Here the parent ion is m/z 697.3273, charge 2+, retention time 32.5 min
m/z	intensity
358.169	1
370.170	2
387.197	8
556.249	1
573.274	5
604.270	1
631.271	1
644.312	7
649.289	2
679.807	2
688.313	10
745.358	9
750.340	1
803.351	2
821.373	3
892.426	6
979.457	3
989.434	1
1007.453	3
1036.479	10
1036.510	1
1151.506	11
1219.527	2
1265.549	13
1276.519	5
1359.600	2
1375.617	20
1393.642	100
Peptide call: KNDGSFTAWPDR - 99%
Theoretical neutral mass: 1392.6422 Da; Error: -1.6 ppm; Intensity explained: 85%; Backbone bonds with an ion: 10 of 11; Observed mass: 1392.640 Da; Order not fixed by the main ion series: P10-D11
Peak identities: 1393.642 precursor, 1265.549 y11, 1151.506 y10, 1036.479 y9, 688.313 precursor-H2O 2+, 745.358 y6, 387.197 y3, 644.312 y5, 892.426 y7, 573.274 y4, 979.457 y8, 1007.453 b9, 821.373 b8, 649.289 b6, 370.170 y3-NH3, 1219.527 b11, 750.340 b7, 556.249 y4-NH3, 989.434 b9-H2O, 358.169 b3

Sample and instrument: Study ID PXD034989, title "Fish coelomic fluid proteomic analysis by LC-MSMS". enzyme=trypsin. The measurements were made on timsTOF Pro.